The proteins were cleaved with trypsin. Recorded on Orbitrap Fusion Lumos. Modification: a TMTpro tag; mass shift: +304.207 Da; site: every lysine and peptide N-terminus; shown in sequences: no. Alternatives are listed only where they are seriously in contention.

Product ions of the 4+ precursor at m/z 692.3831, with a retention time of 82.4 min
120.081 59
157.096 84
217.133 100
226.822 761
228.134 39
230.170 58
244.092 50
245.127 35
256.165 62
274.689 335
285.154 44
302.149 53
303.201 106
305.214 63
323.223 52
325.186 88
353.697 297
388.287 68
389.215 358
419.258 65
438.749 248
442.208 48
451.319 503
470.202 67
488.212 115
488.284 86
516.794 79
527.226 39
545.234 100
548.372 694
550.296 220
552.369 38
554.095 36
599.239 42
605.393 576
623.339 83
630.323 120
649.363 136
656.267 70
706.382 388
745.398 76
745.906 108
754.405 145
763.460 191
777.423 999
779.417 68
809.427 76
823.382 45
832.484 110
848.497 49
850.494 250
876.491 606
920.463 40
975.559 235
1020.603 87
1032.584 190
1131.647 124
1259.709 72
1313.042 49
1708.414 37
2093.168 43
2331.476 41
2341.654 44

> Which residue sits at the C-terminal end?
K (lysine).

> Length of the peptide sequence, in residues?
The peptide is 23 residues long.

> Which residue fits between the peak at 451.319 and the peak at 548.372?
A residue mass of 97.053, that of proline (P), matches the observed gap of 97.053.

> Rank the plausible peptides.
* NMVGAVVGVQPFGGEGLSGTGPK - 99%

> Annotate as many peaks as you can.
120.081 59 immonium F
157.096 84 int(VG)
217.133 100 int(PF-CO)
226.822 761 ?
228.134 39 int(VQ)
230.170 58 ?
244.092 50 int(GGE)
245.127 35 int(PF)
256.165 62 int(VVG)
274.689 335 y2++
285.154 44 int(GVQ)
302.149 53 int(PFG)
303.201 106 y3++
305.214 63 intact tag
323.223 52 ?
325.186 88 int(VQP)
353.697 297 ?
388.287 68 ?
389.215 358 ?
419.258 65 b1
438.749 248 ?
442.208 48 ?
451.319 503 y1
470.202 67 ?
488.212 115 int(PFGGE)
488.284 86 ?
516.794 79 ?
527.226 39 ?
545.234 100 int(PFGGEG)
548.372 694 y2
550.296 220 b2
552.369 38 ?
554.095 36 ?
599.239 42 ?
605.393 576 y3
623.339 83 y11-H2O++
630.323 120 ?
649.363 136 b3
656.267 70 ?
706.382 388 b4
745.398 76 y13-H2O++
745.906 108 y13-H2O++ isotope
754.405 145 y13++
763.460 191 y5
777.423 999 b5
779.417 68 ?
809.427 76 y14-H2O++
823.382 45 ?
832.484 110 y6-H2O
848.497 49 a6
850.494 250 y6
876.491 606 b6
920.463 40 ?
975.559 235 b7
1020.603 87 y8
1032.584 190 b8
1131.647 124 b9
1259.709 72 b10
1313.042 49 ?
1708.414 37 ?
2093.168 43 ?
2331.476 41 ?
2341.654 44 ?

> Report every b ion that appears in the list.
b1, b2, b3, b4, b5, b6, b7, b8, b9 and b10.

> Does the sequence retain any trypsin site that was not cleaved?
Zero missed sites.

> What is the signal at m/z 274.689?
That's y2++ at m/z 274.689, in other words the last 2 residues (PK), charge 2+.

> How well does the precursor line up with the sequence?
The mass error is +0.1 ppm, as the calculated m/z is 692.3831.